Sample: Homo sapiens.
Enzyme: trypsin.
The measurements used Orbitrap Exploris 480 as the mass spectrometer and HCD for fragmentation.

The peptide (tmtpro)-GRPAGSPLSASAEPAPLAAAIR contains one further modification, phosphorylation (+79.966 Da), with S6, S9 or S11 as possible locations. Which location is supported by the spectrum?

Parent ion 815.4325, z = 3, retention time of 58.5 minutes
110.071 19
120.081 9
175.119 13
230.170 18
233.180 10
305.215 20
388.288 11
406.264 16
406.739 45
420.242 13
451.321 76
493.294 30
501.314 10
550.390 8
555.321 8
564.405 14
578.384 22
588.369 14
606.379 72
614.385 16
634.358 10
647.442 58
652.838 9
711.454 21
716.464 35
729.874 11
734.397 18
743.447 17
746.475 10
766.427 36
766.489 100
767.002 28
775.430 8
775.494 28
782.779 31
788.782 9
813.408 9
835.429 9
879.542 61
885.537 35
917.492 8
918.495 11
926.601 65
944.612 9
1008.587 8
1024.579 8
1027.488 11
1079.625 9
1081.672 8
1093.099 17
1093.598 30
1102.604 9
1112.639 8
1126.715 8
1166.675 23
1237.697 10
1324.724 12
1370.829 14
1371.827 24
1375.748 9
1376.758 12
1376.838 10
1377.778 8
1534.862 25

The ion evidence from y14 at 1324.724 and y16 at 1534.862 matches a modified S6 and not a modification on S9. Supporting ion data: y13 at 1237.697, y14 at 1324.724 and y16 at 1534.862. Fit: S6, not S11. (tmtpro)-GRPAGS(ph)PLSASAEPAPLAAAIR, with S6 as the site.

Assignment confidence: high
Annotated peaks: 175.119: y1; 501.314: y5; 711.454: y7; 879.542: y9; 1008.587: y10; 1079.625: y11; 1237.697: y13; 1324.724: y14; 1534.862: y16; 743.447: b5; 406.739: b6-H3PO4^2; 555.321: b9-H3PO4^2; 634.358: b11-H3PO4^2; 734.397: b13-H3PO4^2; 782.779: precursor-H3PO4^3; 305.215: intact tag